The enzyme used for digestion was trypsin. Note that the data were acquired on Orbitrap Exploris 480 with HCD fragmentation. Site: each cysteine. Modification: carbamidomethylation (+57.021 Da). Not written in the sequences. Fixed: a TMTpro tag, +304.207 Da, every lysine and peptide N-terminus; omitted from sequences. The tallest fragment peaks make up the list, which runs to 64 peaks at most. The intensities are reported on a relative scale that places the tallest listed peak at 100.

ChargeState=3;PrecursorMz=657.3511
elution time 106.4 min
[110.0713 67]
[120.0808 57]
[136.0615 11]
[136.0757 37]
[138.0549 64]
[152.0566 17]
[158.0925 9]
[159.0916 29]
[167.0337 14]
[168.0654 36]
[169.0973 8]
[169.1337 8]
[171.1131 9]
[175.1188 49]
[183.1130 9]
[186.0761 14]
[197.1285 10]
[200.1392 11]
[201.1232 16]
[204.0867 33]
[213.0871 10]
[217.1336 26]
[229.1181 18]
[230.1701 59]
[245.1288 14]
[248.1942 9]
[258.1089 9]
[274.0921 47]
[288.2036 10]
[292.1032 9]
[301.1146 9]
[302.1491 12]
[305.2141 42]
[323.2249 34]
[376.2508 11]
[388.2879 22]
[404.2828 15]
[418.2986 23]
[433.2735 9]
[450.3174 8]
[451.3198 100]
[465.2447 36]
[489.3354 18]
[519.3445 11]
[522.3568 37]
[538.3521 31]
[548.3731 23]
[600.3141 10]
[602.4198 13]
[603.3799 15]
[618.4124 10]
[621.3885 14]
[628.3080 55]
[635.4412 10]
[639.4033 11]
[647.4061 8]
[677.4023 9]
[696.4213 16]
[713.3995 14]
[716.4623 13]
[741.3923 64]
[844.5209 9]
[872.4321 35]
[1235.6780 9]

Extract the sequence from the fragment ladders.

Precursor m/z 657.3511 at 3+ works out to 1969.031 Da neutral mass.

The y ions, taken from the C-terminus, build up from water plus a proton (19.018):
y1 451.3198: +432.3020 = K(+304.21)
y2 538.3521: +87.0323 = S
y3 639.4033: +101.0512 = T
y4 696.4213: +57.0180 = G
From the final y ion to the whole peptide (MH+): 1273.62 = a gap, left open

Reading the b ions from the N-terminus, with a proton (1.007) as the start:
b1 465.2447: +464.2374 = C(+57.02) with the terminal +304.21
b2 628.3080: +163.0633 = Y
b3 741.3923: +113.0843 = L/I
b4 872.4321: +131.0398 = M

From b 872.4321, y 696.4213 and the neutral mass: 402.19 = a gap, left open

Result: CYLM(402.19 Da)GTSK, incomplete where a mass is shown. L is written for L/I.

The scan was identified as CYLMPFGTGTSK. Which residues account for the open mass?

The gap of 402.19 is PFGT, calculated 402.190.
Peptide mass: 1969.030 Da (calculated).

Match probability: 99%
Ions assigned: 451.3198: y1; 741.3923: b3; 120.0808: imm. F; 628.3080: b2; 305.2141: whole tag; 136.0757: imm. Y; 465.2447: b1; 872.4321: b4; 538.3521: y2; 696.4213: y4; 713.3995: a3; 621.3885: y3-H2O; 302.1491: int PFG; 639.4033: y3; 600.3141: a2